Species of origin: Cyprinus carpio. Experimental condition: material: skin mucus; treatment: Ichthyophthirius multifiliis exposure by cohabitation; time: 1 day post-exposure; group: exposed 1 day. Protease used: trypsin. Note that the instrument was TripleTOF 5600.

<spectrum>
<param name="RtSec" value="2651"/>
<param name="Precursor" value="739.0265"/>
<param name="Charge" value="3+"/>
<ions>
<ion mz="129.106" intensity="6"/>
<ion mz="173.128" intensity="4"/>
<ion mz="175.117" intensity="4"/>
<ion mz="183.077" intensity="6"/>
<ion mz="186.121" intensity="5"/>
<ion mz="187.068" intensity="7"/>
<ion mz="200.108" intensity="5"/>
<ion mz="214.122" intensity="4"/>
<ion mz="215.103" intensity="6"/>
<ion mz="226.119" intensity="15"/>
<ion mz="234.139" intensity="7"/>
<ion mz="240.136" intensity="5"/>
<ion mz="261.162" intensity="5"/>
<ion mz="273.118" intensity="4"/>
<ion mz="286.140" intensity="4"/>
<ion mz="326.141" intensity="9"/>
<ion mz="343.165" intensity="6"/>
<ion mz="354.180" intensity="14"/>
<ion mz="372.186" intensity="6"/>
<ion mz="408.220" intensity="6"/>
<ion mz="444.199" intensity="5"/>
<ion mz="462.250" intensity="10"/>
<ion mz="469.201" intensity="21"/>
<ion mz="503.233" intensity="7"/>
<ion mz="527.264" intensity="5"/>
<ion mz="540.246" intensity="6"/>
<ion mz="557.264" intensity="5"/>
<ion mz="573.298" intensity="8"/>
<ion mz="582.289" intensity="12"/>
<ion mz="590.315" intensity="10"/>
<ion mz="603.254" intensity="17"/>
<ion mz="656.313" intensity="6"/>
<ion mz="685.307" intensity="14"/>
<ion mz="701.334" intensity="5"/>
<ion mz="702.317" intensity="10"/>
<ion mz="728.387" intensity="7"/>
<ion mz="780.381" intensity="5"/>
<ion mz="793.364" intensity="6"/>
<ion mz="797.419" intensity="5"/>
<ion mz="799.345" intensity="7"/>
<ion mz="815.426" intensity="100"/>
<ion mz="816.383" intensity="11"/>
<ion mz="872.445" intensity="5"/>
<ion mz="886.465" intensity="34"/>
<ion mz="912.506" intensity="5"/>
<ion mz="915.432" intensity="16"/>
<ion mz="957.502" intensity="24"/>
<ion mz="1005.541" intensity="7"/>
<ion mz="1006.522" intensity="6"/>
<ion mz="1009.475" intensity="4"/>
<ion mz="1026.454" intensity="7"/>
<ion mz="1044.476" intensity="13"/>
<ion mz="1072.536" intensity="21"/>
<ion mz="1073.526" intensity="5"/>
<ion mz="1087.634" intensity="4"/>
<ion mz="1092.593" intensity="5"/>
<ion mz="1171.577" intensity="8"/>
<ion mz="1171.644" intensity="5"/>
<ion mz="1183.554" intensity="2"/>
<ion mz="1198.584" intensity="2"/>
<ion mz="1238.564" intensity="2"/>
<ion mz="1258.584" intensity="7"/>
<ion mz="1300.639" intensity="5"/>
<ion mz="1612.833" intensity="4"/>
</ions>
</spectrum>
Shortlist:
#1 AQMSGQVNVEVDAAPQQDLSK: near certain
Mods: none | Formula: C91H151N27O35S | Monoisotopic mass: 2214.0587 Da | Matched intensity: 70% | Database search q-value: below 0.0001 | Precursor neutral mass: 2214.058 Da | Residues the ladder does not order: A1-Q6, N8-V9, P15-Q16, D18-K21
Fragment annotation:
462.250 → y4
590.315 → y5 +Q
815.426 → y7 +PQ
408.220 → y7++
886.465 → y8 +A
957.502 → y9 +A
1072.536 → y10 +D
1171.577 → y11 +V
1300.639 → y12 +E
1612.833 → y15 +VNV
603.254 → b6
702.317 → b7 +V
915.432 → b9 +NV
1044.476 → b10 +E
1258.584 → b12 +VD
573.298 → y5-NH3
701.334 → y6-NH3
797.419 → y7-H2O
183.077 → b2-NH3
685.307 → b7-NH3
799.345 → b8-NH3
1026.454 → b10-H2O
215.103 → internal VD
226.119 → internal PQ
240.136 → internal AAP
273.118 → internal SGQ
286.140 → internal VDA
354.180 → internal PQQ
372.186 → internal SGQV
469.201 → internal PQQD
582.289 → internal PQQDL